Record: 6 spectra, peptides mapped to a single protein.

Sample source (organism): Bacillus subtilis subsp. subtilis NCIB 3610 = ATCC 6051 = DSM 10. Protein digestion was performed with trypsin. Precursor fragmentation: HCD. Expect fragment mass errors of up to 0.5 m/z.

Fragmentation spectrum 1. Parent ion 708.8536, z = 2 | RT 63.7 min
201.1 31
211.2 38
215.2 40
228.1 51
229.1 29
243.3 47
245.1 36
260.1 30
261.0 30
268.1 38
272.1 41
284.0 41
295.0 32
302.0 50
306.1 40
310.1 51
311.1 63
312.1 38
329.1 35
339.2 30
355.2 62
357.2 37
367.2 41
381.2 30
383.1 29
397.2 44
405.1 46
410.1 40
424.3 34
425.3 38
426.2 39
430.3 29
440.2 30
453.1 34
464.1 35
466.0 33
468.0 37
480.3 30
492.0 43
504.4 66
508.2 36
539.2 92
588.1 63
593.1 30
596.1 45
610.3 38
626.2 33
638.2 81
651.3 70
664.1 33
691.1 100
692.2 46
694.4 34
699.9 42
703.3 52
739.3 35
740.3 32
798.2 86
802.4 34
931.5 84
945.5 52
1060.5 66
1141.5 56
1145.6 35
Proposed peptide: GIGEDFFFVVMR - 99%
Assignments: 228.1 b3, 306.1 y2, 339.2 b4-H2O, 357.2 b4, 405.1 y3, 504.4 y4, 651.3 y5, 699.9 prec-H2O^2, 798.2 y6, 945.5 y7, 1060.5 y8

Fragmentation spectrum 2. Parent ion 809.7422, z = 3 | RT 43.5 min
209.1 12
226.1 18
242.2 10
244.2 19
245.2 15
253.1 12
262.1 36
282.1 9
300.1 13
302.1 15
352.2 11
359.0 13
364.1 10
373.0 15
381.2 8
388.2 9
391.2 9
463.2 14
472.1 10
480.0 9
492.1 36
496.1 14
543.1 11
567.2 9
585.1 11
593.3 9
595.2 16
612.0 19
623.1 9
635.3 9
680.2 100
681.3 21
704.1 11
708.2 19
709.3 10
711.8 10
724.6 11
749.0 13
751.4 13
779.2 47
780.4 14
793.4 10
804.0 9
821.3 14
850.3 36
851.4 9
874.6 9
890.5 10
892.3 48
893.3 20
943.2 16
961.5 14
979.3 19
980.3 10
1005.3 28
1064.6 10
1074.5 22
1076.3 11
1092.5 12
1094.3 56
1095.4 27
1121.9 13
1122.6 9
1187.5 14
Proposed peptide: ALDQDHVLISLKDEGIGMTEDK - 99%
Assignments: 262.1 y2, 300.1 b3, 373.0 y3-H2O, 391.2 y3, 492.1 y4, 543.1 b5, 612.0 y11^2, 623.1 y5, 680.2 y6 or b6, 711.8 y13^2, 779.2 b7, 780.4 b7+i, 850.3 y8, 851.4 y8+i, 874.6 y16^2 or b16^2, 892.3 b8, 893.3 b8+i, 943.2 y17^2, 979.3 y9, 980.3 y9+i, 1005.3 b9, 1064.6 y19^2, 1074.5 b10-H2O or b20-H2O^2, 1076.3 y10-H2O, 1092.5 b10, 1094.3 y10, 1095.4 y10+i, 1121.9 y20^2

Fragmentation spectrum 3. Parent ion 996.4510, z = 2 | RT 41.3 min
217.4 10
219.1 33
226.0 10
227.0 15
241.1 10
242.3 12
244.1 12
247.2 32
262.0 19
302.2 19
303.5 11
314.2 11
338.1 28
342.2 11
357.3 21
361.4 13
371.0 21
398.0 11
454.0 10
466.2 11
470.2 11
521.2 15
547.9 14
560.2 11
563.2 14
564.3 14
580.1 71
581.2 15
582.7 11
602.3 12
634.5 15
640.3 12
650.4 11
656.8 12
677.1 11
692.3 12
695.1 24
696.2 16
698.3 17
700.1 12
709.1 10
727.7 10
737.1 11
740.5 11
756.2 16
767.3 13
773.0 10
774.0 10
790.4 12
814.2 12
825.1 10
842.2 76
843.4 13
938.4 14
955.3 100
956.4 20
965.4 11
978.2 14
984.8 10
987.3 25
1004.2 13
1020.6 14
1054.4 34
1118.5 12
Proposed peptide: VFNGSM(+15.99)DGNVLFDNQYR - 99%
Assignments: 219.1 a2, 247.2 b2, 338.1 y2, 466.2 y3, 580.1 y4, 581.2 y4+i, 695.1 y5, 767.3 b7, 842.2 y6, 843.4 y6+i, 955.3 y7, 956.4 y7+i, 987.3 prec-H2O^2, 1054.4 y8

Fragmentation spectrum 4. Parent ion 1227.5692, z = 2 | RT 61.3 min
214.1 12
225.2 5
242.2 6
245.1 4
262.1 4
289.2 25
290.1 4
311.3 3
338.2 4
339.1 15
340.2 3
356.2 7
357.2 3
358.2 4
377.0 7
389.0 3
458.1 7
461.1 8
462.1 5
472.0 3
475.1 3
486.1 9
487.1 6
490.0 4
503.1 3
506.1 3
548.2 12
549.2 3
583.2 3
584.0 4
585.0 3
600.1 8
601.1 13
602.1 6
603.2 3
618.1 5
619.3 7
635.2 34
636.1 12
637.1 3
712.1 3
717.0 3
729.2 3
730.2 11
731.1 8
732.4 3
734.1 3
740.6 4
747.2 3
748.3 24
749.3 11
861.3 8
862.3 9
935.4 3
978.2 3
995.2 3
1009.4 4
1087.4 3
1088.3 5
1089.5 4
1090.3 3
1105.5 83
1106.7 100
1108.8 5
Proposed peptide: QINFDEMDNEIPFLLSSGDNR - 99%
Assignments: 214.1 a2, 225.2 b2-NH3, 242.2 b2, 289.2 y2, 338.2 b3-H2O, 339.1 b3-NH3, 356.2 b3, 461.1 y4, 486.1 b4-NH3, 548.2 y5, 549.2 y5+i, 600.1 b5-H2O, 601.1 b5-NH3, 602.1 b5-NH3+i, 635.2 y6, 636.1 y6+i, 729.2 b6-H2O, 730.2 b6-NH3, 747.2 b6, 748.3 y7, 749.3 y7+i, 861.3 b7-NH3 or y8, 1087.4 y10-H2O, 1105.5 y10, 1106.7 y19^2

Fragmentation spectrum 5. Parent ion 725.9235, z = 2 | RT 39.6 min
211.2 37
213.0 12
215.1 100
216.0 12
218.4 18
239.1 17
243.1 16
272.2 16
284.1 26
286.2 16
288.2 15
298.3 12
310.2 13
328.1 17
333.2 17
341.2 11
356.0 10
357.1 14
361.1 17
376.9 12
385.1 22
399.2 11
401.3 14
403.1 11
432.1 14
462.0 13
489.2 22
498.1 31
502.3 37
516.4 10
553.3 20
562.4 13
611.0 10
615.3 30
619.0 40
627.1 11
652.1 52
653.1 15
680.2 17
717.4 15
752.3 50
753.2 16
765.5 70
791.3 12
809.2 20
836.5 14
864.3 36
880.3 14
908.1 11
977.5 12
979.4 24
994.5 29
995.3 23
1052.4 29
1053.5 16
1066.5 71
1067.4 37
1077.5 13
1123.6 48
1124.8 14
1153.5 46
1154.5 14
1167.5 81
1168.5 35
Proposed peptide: TILENQHLTILR - 99%
Assignments: 215.1 b2, 288.2 y2, 310.2 b3-H2O, 328.1 b3, 376.9 y6^2, 401.3 y3, 498.1 y8^2, 502.3 y4, 553.3 b5-H2O or y9-H2O^2, 562.4 y9^2, 615.3 y5, 619.0 y10^2, 752.3 y6, 753.2 y6+i, 977.5 y8-NH3, 994.5 y8, 995.3 y8+i, 1123.6 y9

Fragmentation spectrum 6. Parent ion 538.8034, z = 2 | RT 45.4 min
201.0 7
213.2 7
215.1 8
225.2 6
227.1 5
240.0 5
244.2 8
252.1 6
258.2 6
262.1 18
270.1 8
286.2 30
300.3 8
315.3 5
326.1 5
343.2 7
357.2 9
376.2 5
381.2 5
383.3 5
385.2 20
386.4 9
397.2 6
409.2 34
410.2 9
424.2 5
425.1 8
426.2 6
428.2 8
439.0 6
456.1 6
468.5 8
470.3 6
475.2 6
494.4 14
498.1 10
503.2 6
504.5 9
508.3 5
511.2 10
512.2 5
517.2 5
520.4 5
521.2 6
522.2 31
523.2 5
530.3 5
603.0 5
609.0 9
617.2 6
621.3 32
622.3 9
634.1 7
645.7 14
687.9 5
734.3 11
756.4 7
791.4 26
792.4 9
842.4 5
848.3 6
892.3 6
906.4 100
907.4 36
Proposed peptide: AVDGIVLFDK - 99%
Assignments: 258.2 a3, 262.1 y2, 286.2 b3, 343.2 b4, 409.2 y3, 410.2 y3+i, 428.2 a5, 456.1 b5, 494.4 y9-H2O^2, 503.2 y9^2, 522.2 y4, 523.2 y4+i, 621.3 y5, 622.3 y5+i, 734.3 y6, 791.4 y7, 792.4 y7+i, 906.4 y8, 907.4 y8+i

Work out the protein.
Sporulation kinase E (kinE, O31661).

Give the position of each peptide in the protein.
GIGEDFFFVVMR (124-135), AVDGIVLFDK (161-170), TILENQHLTILR (365-376), VFNGSMDGNVLFDNQYR (398-414), QINFDEMDNEIPFLLSSGDNR (456-476), ALDQDHVLISLKDEGIGMTEDK (654-675).

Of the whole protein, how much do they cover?
Sequence coverage: 94/738 residues, 13%.